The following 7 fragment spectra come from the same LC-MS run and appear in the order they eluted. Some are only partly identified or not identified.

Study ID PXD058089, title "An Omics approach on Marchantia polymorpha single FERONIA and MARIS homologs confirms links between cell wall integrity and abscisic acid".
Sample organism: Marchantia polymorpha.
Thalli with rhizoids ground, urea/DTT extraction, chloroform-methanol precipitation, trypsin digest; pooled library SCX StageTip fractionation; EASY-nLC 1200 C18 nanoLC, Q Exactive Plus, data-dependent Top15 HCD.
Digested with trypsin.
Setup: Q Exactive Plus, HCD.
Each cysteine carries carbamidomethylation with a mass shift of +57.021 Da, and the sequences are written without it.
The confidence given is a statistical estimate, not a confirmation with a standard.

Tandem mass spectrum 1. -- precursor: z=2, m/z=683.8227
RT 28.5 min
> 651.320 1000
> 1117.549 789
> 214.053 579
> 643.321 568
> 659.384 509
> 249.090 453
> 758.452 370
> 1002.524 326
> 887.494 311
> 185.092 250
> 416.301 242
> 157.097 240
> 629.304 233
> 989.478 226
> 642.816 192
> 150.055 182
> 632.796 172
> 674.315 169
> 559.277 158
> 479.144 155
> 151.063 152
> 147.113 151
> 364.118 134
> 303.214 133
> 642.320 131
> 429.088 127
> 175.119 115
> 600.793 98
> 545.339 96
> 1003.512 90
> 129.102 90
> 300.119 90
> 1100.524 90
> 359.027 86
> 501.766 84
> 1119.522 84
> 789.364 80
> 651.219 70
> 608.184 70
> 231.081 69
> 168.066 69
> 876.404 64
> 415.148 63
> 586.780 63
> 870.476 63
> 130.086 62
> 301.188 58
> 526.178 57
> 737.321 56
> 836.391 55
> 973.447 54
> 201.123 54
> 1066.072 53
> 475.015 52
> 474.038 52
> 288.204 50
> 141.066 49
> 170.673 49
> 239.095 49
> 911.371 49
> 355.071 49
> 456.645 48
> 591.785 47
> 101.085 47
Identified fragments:
| m/z | ion |
|---|---|
| 147.113 | y1 +K |
| 303.214 | y2 +R |
| 416.301 | y3 +L |
| 545.339 | y4 +E |
| 659.384 | y5 +N |
| 758.452 | y6 +V |
| 887.494 | y7 +E |
| 1002.524 | y8 +D |
| 501.766 | y8^2 |
| 1117.549 | y9 +D |
| 559.277 | y9^2 |
| 632.796 | y10^2 +M(ox) |
| 249.090 | b2 +TM(ox) |
| 364.118 | b3 +D |
| 479.144 | b4 +D |
| 608.184 | b5 +E |
| 129.102 | y1-18 |
| 130.086 | y1-17 |
| 870.476 | y7-17 |
| 1100.524 | y9-17 |
| 600.793 | y10-64^2 |
| 185.092 | b2-64 |
| 231.081 | b2-18 |
| 300.119 | b3-64 |
| 415.148 | b4-64 |
| 651.320 | precursor-64^2 |
| 674.315 | precursor-18^2 |
First choice: TM(ox)DDEVNELRK as its M+1 isotope
ID confidence: near certain, 99%
Calculated monoisotopic mass: 1364.6242 Da
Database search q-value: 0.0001
Residues the ladder does not order: none

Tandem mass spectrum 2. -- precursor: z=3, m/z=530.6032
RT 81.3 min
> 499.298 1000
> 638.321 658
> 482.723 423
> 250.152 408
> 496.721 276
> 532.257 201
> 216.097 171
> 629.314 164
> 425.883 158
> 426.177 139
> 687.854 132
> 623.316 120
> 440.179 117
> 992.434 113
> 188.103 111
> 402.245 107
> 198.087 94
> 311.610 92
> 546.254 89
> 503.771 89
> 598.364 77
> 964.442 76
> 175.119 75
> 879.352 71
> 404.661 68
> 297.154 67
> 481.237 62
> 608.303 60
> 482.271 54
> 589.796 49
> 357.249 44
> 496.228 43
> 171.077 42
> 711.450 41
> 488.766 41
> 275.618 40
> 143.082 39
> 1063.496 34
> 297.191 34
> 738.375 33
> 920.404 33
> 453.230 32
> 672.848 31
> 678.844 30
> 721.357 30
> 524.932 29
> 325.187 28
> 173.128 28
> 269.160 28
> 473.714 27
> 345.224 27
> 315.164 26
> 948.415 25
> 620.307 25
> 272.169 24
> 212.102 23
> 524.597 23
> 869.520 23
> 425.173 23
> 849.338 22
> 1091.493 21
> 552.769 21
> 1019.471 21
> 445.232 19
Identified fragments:
| m/z | ion |
|---|---|
| 175.119 | y1 +R |
| 345.224 | y3 +GI |
| 402.245 | y4 +G |
| 499.298 | y5 +P |
| 250.152 | y5^2 |
| 598.364 | y6 +V |
| 711.450 | y7 +L |
| 869.520 | y9 +SA |
| 589.796 | y12^2 +GD(ca)V |
| 638.321 | y13^2 +P |
| 425.883 | y13^3 |
| 687.854 | y14^2 +V |
| 738.375 | y15^2 +T |
| 216.097 | b2 +NT |
| 315.164 | b3 +V |
| 879.352 | b9 |
| 992.434 | b10 +L |
| 1091.493 | b11 +V |
| 482.271 | y5-17 |
| 552.769 | y11-17^2 |
| 629.314 | y13-18^2 |
| 678.844 | y14-18^2 |
| 198.087 | b2-18 |
| 297.154 | b3-18 |
| 188.103 | a2 |
| 964.442 | a10 |
| 524.597 | precursor-18^3 |
| 524.932 | precursor-17^3 |
| 212.102 | PGG internal |
| 325.187 | PGGI internal |
First choice: NTVPGDVSALVPGGIR plus a calcium ion in place of two protons (+37.947 Da), site not determined
ID confidence: very likely, 90%
Protein match: Serine hydroxymethyltransferase (AXG93_3384s1220, A0A176WEH5)
Position in protein: 422-437

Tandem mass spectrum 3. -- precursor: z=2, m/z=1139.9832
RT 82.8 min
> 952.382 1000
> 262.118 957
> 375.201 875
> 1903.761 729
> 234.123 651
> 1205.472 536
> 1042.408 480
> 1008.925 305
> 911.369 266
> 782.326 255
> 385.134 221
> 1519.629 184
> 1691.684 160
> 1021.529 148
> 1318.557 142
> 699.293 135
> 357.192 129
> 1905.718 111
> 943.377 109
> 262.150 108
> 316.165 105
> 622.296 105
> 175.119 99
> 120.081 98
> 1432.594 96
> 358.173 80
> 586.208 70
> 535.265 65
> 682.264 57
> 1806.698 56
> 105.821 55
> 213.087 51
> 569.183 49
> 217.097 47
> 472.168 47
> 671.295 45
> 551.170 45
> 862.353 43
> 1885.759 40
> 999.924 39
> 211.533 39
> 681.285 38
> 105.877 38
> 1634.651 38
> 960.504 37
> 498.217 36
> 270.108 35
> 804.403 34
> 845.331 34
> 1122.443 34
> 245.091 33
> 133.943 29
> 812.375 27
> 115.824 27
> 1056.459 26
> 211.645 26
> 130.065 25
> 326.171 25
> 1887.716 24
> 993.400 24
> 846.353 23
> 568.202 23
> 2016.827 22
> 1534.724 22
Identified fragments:
| m/z | ion |
|---|---|
| 175.119 | y1 +R |
| 262.150 | y2 +S |
| 535.265 | y4 +CL |
| 622.296 | y5 +S |
| 782.326 | y6 +C |
| 911.369 | y7 +E |
| 1042.408 | y8 +M |
| 1205.472 | y9 +Y |
| 1318.557 | y10 +L |
| 1432.594 | y11 +N |
| 1519.629 | y12 +S |
| 1634.651 | y13 +D |
| 1691.684 | y14 +G |
| 1806.698 | y15 +D |
| 952.382 | y16^2 +P |
| 1008.925 | y17^2 +L |
| 262.118 | b2 +NF |
| 375.201 | b3 +L |
| 846.353 | b8 |
| 1885.759 | y16-18 |
| 999.924 | y17-18^2 |
| 245.091 | b2-17 |
| 357.192 | b3-18 |
| 358.173 | b3-17 |
| 943.377 | b9-17 |
| 1056.459 | b10-17 |
| 234.123 | a2 |
| 213.087 | PD internal |
| 270.108 | PDG internal |
| 326.171 | LPD internal |
| 385.134 | PDGD internal |
| 472.168 | PDGDS internal |
| 586.208 | PDGDSN internal |
| 120.081 | immonium F |
First choice: NFLPDGDSNLYMECSCLSR as its M+1 isotope
ID confidence: near certain, 99%
Calculated monoisotopic mass: 2276.9500 Da
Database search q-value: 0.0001
Residues the ladder does not order: N1-F2, C16-L17

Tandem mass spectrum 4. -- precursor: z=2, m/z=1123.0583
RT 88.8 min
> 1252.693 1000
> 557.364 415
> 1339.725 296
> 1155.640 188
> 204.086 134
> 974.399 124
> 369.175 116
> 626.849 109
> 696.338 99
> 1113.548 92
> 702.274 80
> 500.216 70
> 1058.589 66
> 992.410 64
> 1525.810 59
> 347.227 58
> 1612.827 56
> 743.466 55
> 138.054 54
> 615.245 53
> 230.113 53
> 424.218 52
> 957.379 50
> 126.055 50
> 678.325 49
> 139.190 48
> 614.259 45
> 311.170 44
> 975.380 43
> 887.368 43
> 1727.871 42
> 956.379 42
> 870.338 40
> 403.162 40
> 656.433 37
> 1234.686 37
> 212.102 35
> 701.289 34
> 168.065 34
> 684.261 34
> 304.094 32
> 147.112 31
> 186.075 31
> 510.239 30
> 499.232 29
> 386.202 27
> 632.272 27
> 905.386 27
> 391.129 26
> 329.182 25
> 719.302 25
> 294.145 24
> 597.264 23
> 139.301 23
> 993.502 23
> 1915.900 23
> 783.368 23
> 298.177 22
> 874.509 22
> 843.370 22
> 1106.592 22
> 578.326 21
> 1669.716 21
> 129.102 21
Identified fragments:
| m/z | ion |
|---|---|
| 147.112 | y1 +K |
| 347.227 | y3 +SL |
| 557.364 | y5 +PL |
| 656.433 | y6 +V |
| 743.466 | y7 +S |
| 874.509 | y8 +M |
| 1058.589 | y10 +PS |
| 1155.640 | y11 +P |
| 578.326 | y11^2 |
| 1252.693 | y12 +P |
| 626.849 | y12^2 |
| 1339.725 | y13 +S |
| 1525.810 | y14 +W |
| 1612.827 | y15 +S |
| 1727.871 | y16 +D |
| 1915.900 | y18 +GM |
| 230.113 | b2 +QT |
| 329.182 | b3 +V |
| 386.202 | b4 +G |
| 632.272 | b6 +MD |
| 719.302 | b7 +S |
| 905.386 | b8 +W |
| 992.410 | b9 +S |
| 129.102 | y1-18 |
| 1234.686 | y12-18 |
| 212.102 | b2-18 |
| 311.170 | b3-18 |
| 369.175 | b4-17 |
| 499.232 | b5-18 |
| 500.216 | b5-17 |
| 614.259 | b6-18 |
| 615.245 | b6-17 |
| 701.289 | b7-18 |
| 702.274 | b7-17 |
| 887.368 | b8-18 |
| 974.399 | b9-18 |
| 975.380 | b9-17 |
| 1669.716 | b16-18 |
| 1113.548 | precursor-18^2 |
| 298.177 | PLS internal |
| 304.094 | GMD internal |
| 391.129 | GMDS internal |
| 403.162 | VGMD internal |
| 510.239 | PPPSM internal |
| 597.264 | PPPSMS internal |
First choice: QTVGMDSWSPPPSMSVPLSLK as its M+1 isotope
ID confidence: near certain, 99%
Calculated monoisotopic mass: 2243.0966 Da
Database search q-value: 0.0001
Residues the ladder does not order: Q1-T2, P12-S13, P17-L18, S19-L20

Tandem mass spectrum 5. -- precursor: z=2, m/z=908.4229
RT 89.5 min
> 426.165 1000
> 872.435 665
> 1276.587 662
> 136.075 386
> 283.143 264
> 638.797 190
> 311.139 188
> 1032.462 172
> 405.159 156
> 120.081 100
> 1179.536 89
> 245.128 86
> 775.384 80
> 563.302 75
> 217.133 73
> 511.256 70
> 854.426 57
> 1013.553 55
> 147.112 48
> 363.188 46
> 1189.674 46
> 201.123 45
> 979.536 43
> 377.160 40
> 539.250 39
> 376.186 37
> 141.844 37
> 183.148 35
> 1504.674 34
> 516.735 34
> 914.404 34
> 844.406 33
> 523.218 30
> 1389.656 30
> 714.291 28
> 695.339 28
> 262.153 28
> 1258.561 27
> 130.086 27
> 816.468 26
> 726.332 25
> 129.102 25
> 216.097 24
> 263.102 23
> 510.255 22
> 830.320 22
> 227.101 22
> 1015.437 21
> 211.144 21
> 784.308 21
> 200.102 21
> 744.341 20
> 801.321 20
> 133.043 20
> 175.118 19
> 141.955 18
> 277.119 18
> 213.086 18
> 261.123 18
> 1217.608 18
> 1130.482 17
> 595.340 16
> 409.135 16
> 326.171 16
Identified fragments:
| m/z | ion |
|---|---|
| 147.112 | y1 +K |
| 363.188 | y3 +SE |
| 563.302 | y5 +SL |
| 775.384 | y7 +PD |
| 872.435 | y8 +P |
| 1032.462 | y9 +C |
| 516.735 | y9^2 |
| 1179.536 | y10 +F |
| 1276.587 | y11 +P |
| 638.797 | y11^2 |
| 1389.656 | y12 +L |
| 695.339 | y12^2 |
| 311.139 | b2 +YF |
| 426.165 | b3 +D |
| 539.250 | b4 +L |
| 129.102 | y1-18 |
| 130.086 | y1-17 |
| 854.426 | y8-18 |
| 1015.437 | y9-17 |
| 1258.561 | y11-18 |
| 744.341 | y13-17^2 |
| 283.143 | a2 |
| 511.256 | a4 |
| 183.148 | LP-28 internal |
| 201.123 | SL internal |
| 211.144 | LP internal |
| 213.086 | PD internal |
| 217.133 | PF-28 internal |
| 245.128 | PF internal |
| 263.102 | FD internal |
| 326.171 | DLP internal |
| 376.186 | FDL internal |
| 405.159 | PFC internal |
| 510.255 | PPDSL internal |
| 714.291 | PFCPPD internal |
| 120.081 | immonium F |
| 133.043 | immonium C(cam) |
| 136.075 | immonium Y |
First choice: YFDLPFCPPDSLSEK as its M+1 isotope
ID confidence: near certain, 99%
Calculated monoisotopic mass: 1813.8233 Da
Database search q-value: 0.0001
Protein match: Transmembrane 9 superfamily member (AXG93_4343s1660, A0A176VWY3)
Position in protein: 59-73
Residues the ladder does not order: Y1-F2, P9-D10, S11-L12, S13-E14

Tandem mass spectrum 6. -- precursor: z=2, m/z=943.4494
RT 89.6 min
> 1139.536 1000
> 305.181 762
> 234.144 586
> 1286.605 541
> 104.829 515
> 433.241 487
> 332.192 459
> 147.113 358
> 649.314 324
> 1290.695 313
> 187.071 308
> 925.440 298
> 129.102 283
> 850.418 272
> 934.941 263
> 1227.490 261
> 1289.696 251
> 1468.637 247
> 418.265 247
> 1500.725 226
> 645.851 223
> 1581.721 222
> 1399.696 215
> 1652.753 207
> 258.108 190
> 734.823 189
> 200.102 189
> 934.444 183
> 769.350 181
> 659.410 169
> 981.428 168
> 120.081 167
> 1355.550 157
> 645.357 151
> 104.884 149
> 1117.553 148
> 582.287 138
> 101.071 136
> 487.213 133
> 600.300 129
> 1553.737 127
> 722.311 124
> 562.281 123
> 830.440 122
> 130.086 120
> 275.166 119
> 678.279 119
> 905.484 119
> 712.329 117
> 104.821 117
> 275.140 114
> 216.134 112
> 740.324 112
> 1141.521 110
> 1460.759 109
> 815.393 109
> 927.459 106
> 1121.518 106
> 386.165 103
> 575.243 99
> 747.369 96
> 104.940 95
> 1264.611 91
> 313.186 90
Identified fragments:
| m/z | ion |
|---|---|
| 147.113 | y1 +K |
| 234.144 | y2 +S |
| 305.181 | y3 +A |
| 418.265 | y4 +I |
| 659.410 | y6 +QL |
| 1139.536 | y10 |
| 1286.605 | y11 +F |
| 1399.696 | y12 +L |
| 1500.725 | y13 +T |
| 850.418 | y15^2 +AQ |
| 187.071 | b2 +GE |
| 258.108 | b3 +A |
| 386.165 | b4 +Q |
| 487.213 | b5 +T |
| 600.300 | b6 +L |
| 747.369 | b7 +F |
| 981.428 | b9 +PD(na) |
| 1227.490 | b11 +MD |
| 1355.550 | b12 +Q |
| 1468.637 | b13 +L |
| 1581.721 | b14 +I |
| 1652.753 | b15 +A |
| 129.102 | y1-18 |
| 130.086 | y1-17 |
| 216.134 | y2-18 |
| 1121.518 | y10-18 |
| 582.287 | b6-18 |
| 934.444 | precursor-18^2 |
| 934.941 | precursor-17^2 |
| 200.102 | AQ internal |
| 101.071 | immonium Q |
| 120.081 | immonium F |
First choice: GEAQTLFPDMDQLIASK with a sodium ion in place of a proton (+21.982 Da); the site is not settled
ID confidence: very likely, 90%
Protein match: Uncharacterized protein (AXG93_2294s1090, A0A176WFB3)
Position in protein: 157-173

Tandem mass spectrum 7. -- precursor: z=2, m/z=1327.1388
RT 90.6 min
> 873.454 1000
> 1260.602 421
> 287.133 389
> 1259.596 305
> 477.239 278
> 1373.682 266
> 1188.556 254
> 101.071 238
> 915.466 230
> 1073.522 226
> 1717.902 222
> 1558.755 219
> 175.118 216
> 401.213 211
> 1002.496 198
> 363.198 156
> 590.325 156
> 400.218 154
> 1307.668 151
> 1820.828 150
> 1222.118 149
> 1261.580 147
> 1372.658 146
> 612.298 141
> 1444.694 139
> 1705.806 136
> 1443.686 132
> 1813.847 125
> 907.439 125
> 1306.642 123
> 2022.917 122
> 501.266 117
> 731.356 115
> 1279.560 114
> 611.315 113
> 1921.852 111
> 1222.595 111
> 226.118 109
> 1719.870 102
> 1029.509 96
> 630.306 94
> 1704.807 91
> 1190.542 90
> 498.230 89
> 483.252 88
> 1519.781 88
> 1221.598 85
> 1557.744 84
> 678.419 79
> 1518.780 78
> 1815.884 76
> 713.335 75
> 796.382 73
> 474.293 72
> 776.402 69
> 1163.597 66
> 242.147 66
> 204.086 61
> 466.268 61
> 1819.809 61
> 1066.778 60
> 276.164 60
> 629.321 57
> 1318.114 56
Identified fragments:
| m/z | ion |
|---|---|
| 175.118 | y1 +R |
| 276.164 | y2 +T |
| 363.198 | y3 +S |
| 477.239 | y4 +N |
| 590.325 | y5 +L |
| 776.402 | y6 +W |
| 873.454 | y7 +P |
| 1002.496 | y8 +E |
| 1073.522 | y9 +A |
| 1188.556 | y10 +D |
| 1259.596 | y11 +A |
| 1557.744 | y14 +NAL |
| 1704.807 | y15 +F |
| 287.133 | b3 +SAQ |
| 400.218 | b4 +I |
| 501.266 | b5 +T |
| 630.306 | b6 +E |
| 731.356 | b7 +T |
| 1279.560 | b12 |
| 483.252 | b5-18 |
| 612.298 | b6-18 |
| 713.335 | b7-18 |
| 1190.542 | b11-18 |
| 1261.580 | b12-18 |
| 242.147 | QI internal |
| 101.071 | immonium Q |
| 1260.602 | y11+i |
| 1558.755 | y14+i |
| 1705.806 | y15+i |
First choice: SAQITETTDFNALADAEPWLNSTR as its M+2 isotope
ID confidence: toss-up, 55%
Could also be: SAQITETTDFN(deam)ALADAEPWLNSTR as its M+1 isotope (toss-up, 40%)
Protein match: ATP citrate synthase (AXG93_4908s1150, A0A176WA76)
Position in protein: 31-54